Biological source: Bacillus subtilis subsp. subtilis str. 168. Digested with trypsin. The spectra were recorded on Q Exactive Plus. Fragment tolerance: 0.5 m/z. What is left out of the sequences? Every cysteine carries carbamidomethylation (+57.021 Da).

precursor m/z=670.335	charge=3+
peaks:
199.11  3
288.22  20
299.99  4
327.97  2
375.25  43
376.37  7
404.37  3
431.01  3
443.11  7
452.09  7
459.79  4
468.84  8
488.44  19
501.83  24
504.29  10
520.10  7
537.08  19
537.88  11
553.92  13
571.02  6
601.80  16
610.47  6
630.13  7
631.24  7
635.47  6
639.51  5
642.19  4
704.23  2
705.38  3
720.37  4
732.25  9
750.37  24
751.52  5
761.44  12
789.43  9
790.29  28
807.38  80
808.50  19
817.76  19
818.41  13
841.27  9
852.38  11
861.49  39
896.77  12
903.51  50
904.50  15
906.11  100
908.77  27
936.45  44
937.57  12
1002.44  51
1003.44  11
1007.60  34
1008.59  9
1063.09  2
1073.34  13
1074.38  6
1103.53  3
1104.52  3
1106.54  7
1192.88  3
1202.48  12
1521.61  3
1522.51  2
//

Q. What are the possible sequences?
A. VVEDPSYIVAEGDM[Oxidation]LSIR
Estimated confidence: 99%
Other candidates: none found

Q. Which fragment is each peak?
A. b2 = 199.11, y2 = 288.22, y3 = 375.25, y3+i = 376.37, y7^2 = 404.37, b4 = 443.11, y8^2 = 468.84, y4 = 488.44, b9^2 = 501.83, y9^2 = 504.29, b10^2 = 537.08, y10^2 = 553.92, y11^2 = 610.47, y5 = 635.47, y6-18 = 732.25, y6 = 750.37, y6+i = 751.52, b14^2 = 761.44, y7-18 = 789.43, b7 = 790.29, y7 = 807.38, y7+i = 808.50, b15^2 = 817.76, y15^2 = 841.27, b16-18^2 = 852.38, b16^2 = 861.49, b8 = 903.51, b8+i = 904.50, y16^2 = 906.11, y8 = 936.45, y8+i = 937.57, b9 = 1002.44, b9+i = 1003.44, y9 = 1007.60, y9+i = 1008.59, b10 = 1073.34, b10+i = 1074.38, y10 = 1106.54, b11 = 1202.48, b14 = 1521.61, b14+i = 1522.51

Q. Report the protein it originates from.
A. Ribosome-associated protein quality control protein P2 (rqcP2, P71020), residues 213 to 230.